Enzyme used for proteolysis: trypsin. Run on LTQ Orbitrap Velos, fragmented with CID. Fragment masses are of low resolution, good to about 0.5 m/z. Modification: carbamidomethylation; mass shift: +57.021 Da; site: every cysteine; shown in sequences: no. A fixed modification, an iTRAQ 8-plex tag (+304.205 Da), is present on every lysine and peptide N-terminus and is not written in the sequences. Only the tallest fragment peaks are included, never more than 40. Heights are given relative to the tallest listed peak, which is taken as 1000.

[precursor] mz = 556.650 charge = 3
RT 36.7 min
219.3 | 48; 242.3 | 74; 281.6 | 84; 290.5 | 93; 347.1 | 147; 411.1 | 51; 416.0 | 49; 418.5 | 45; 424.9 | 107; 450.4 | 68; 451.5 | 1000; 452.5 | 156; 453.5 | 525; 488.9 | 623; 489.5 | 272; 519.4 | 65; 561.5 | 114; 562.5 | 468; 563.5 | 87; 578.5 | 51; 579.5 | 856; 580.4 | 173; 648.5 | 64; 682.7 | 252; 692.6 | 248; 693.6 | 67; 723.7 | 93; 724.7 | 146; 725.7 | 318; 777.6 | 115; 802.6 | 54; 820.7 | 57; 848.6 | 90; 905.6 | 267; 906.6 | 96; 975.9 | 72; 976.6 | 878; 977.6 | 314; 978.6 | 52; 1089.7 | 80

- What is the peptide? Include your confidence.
  DVEEAGALQK
How sure: very strong, 99%
Alternatives: -

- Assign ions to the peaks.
  451.5 y1; 579.5 y2; 290.5 y2^2+; 692.6 y3; 347.1 y3^2+; 820.7 y5; 411.1 y5^2+; 519.4 b2; 648.5 b3; 777.6 b4; 848.6 b5; 424.9 b5^2+; 905.6 b6; 453.5 b6^2+; 976.6 b7; 488.9 b7^2+; 1089.7 b8; 561.5 y2-H2O; 562.5 y2-NH3; 416.0 b5-H2O^2+; 452.5 y1 isotope; 563.5 y2-NH3 isotope; 580.4 y2 isotope; 693.6 y3 isotope; 906.6 b6 isotope; 977.6 b7 isotope

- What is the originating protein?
  Rab proteins geranylgeranyltransferase component A 1 (Chm, P37727, Rattus norvegicus), residues 111 to 120.

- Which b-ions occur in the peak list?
  b2, b3, b4, b5, b6, b7 and b8.